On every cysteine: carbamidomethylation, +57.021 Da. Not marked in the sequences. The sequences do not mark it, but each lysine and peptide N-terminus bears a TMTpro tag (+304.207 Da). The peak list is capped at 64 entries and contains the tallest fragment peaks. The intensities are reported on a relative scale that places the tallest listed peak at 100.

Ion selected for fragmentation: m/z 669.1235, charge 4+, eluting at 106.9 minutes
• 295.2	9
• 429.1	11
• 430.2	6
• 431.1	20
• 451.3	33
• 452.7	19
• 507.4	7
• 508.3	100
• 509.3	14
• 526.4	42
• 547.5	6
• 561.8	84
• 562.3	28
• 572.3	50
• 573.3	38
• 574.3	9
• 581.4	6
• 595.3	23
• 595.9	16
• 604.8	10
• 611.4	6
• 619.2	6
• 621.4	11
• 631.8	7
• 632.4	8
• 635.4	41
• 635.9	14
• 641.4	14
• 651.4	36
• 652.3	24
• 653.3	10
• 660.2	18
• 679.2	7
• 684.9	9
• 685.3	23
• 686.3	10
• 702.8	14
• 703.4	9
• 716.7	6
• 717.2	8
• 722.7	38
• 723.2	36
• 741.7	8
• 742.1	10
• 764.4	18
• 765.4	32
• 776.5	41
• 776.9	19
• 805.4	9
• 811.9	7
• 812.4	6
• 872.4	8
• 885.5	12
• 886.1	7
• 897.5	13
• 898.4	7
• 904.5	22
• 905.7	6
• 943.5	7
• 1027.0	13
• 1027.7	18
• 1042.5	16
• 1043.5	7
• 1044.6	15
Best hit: EINSGVFAFDGQLLADALGK (prob. 0.90)
Theoretical neutral mass: 2672.4671 Da | Error: -0.8 ppm | Matched intensity: 24% | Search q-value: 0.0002 | From protein: Bifunctional protein GlmU (glmU, A0ABY3WSI0) | Protein's organism: Streptomyces formicae | Stretches of unproven order: E1-I2, N3-G5, D10-A17
Fragment assignments: y(1) (451.3) | y(2) (508.3) | y(2) 13C (509.3) | b(2) (547.5) | y(3) (621.4) | y(11)++ (702.8) | y(12)++ (776.5) | b(5) (805.4) | y(13)++ (811.9) | y(14)++ (885.5) | b(6) (904.5) | b(6) 13C (905.7) | b(17)++ (1027.0)

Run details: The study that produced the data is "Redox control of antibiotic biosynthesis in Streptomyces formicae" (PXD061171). The sample is from Streptomyces formicae. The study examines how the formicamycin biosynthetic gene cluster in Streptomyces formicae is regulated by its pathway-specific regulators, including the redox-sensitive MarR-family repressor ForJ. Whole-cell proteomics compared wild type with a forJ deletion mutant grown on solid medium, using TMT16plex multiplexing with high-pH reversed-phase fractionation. Experimental condition: material: whole-cell biomass; medium: SFM agar; time: 5 days growth. Protease used: trypsin. Which instrument and fragmentation? Orbitrap Eclipse and CID. The fragment scans are low resolution (about ±0.5 m/z).